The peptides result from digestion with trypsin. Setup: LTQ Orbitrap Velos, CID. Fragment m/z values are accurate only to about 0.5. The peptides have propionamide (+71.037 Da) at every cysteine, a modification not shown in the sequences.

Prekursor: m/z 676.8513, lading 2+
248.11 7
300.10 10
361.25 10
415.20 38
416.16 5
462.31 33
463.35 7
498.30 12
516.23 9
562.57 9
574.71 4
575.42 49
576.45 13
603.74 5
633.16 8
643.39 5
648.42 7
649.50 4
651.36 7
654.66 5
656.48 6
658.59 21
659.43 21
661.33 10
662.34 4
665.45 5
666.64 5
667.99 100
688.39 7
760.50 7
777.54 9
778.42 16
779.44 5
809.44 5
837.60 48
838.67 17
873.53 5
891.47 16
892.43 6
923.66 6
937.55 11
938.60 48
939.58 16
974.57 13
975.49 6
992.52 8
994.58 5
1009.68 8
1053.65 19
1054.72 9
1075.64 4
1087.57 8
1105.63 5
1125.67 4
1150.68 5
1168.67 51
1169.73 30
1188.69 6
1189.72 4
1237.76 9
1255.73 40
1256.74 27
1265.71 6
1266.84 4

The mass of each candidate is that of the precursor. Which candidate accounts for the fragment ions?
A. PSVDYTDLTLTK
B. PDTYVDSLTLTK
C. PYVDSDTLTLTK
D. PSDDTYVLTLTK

Answer: D

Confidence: near certain, 99%
Annotation: y2 = 248.11, b3 = 300.10, y3 = 361.25, b4 = 415.20, b4 iso1 = 416.16, y4 = 462.31, y4 iso1 = 463.35, b5-18 = 498.30, b5 = 516.23, y5 = 575.42, y5 iso1 = 576.45, a6 = 651.36, y6-18 = 656.48, b6-18 = 661.33, b6-18 iso1 = 662.34, precursor-18^2 = 667.99, b7-18 = 760.50, b7 = 778.42, b7 iso1 = 779.44, y7 = 837.60, y7 iso1 = 838.67, b8-18 = 873.53, b8 = 891.47, b8 iso1 = 892.43, y8 = 938.60, y8 iso1 = 939.58, b9-18 = 974.57, b9 = 992.52, y9 = 1053.65, y9 iso1 = 1054.72, b10-18 = 1087.57, b10 = 1105.63, y10-18 = 1150.68, y10 = 1168.67, y10 iso1 = 1169.73, b11-18 = 1188.69, b11-18 iso1 = 1189.72, y11-18 = 1237.76, y11 = 1255.73, y11 iso1 = 1256.74